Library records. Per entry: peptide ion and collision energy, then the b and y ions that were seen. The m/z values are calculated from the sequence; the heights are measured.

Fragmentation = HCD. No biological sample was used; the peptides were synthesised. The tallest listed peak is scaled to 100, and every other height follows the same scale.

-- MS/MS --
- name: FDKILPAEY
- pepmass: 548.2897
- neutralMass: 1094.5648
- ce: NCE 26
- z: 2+
idx	mz	height	label
1	948.504	4	y8
2	914.498	68	b8
3	833.477	8	y7
4	785.456	45	b7
5	714.419	5	b6
6	705.382	1	y6
7	617.366	77	b5
8	592.298	8	y5
9	504.282	26	b4
10	479.214	82	y4
11	457.753	18	b8^2
12	393.231	8	b7^2
13	391.198	9	b3
14	382.161	4	y3
15	357.713	6	b6^2
16	311.124	14	y2
17	263.103	6	b2
18	182.081	100	y1

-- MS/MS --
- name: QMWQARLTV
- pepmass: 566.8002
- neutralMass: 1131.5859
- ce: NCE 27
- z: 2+
idx	mz	height	label
1	1015.514	2	b8
2	1004.535	9	y8
3	914.466	5	b7
4	873.494	100	y7
5	801.382	3	b6
6	687.415	56	y6
7	645.281	1	b5
8	574.244	1	b4
9	559.356	61	y5
10	508.261	14	b8^2
11	502.771	1	y8^2
12	488.319	19	y4
13	457.737	3	b7^2
14	446.186	14	b3
15	437.251	15	y7^2
16	344.211	3	y6^2
17	332.218	2	y3
18	260.106	22	b2
19	219.134	16	y2
20	118.086	8	y1

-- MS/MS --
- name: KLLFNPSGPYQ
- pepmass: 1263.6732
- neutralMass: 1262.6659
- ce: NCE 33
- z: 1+
idx	mz	height	label
1	1117.604	9	b10
2	1022.494	1	y9
3	954.541	1	b9
4	909.410	1	y8
5	857.488	12	b8
6	800.466	11	b7
7	762.342	13	y7
8	713.434	6	b6
9	648.299	100	y6
10	616.382	14	b5
11	551.246	6	y5
12	502.339	10	b4
13	464.214	29	y4
14	407.193	23	y3
15	355.270	4	b3
16	310.140	5	y2
17	242.186	1	b2
18	147.076	5	y1

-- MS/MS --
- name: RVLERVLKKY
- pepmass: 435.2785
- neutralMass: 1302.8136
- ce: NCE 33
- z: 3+
idx	mz	height	label
1	866.557	1	b7
2	650.424	1	y5
3	574.364	2	y9^2
4	561.877	92	b9^2
5	551.355	1	y4
6	524.829	2	y8^2
7	497.830	100	b8^2
8	438.271	1	y3
9	433.782	11	b7^2
10	403.766	2	y6^2
11	377.240	4	b6^2
12	327.706	9	b5^2
13	310.176	11	y2
14	256.177	1	b2
15	182.081	35	y1